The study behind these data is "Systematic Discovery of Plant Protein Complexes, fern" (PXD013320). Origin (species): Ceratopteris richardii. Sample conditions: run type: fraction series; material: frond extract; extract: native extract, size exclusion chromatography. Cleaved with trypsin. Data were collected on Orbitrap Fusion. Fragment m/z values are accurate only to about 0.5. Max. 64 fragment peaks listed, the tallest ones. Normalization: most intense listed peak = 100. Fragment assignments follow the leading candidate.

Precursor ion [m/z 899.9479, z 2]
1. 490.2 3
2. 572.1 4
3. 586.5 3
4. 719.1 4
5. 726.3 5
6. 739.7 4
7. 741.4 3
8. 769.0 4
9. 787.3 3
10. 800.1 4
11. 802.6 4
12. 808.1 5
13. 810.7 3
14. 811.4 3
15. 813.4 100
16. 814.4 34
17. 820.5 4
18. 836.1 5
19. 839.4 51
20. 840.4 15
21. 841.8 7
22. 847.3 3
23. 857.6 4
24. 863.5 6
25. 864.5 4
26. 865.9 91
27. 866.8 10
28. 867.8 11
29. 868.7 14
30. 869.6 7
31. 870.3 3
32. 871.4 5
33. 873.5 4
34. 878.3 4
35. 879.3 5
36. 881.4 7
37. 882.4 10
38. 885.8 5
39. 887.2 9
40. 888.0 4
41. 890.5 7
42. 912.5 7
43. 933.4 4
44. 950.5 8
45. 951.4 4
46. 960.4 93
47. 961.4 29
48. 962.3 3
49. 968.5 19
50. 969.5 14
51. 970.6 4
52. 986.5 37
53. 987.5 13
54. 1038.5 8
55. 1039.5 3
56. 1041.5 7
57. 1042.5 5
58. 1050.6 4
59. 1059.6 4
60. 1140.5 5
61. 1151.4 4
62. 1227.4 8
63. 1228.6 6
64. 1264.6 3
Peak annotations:
ion	m/z
y(9)	960.4
y(10) +V	1059.6
b(5)	572.1
b(8) +PAV	839.4
b(12)	1151.4
y(10)-H2O	1041.5
b(8) isotope	840.4
y(9) isotope	961.4
What it could be:
1. IIDDDPAVPGTGELC(+57.02)VK (probable, 90%)
Mods: carbamidomethylation on C15
Calculated monoisotopic mass: 1797.8819 Da
Precursor mass error: -0.3 ppm
Bonds covered: 4 of 16
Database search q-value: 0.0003
Precursor neutral mass: 1797.881 Da
Residues the ladder does not order: I1-D5, P6-A7, P9-G12, E13-K17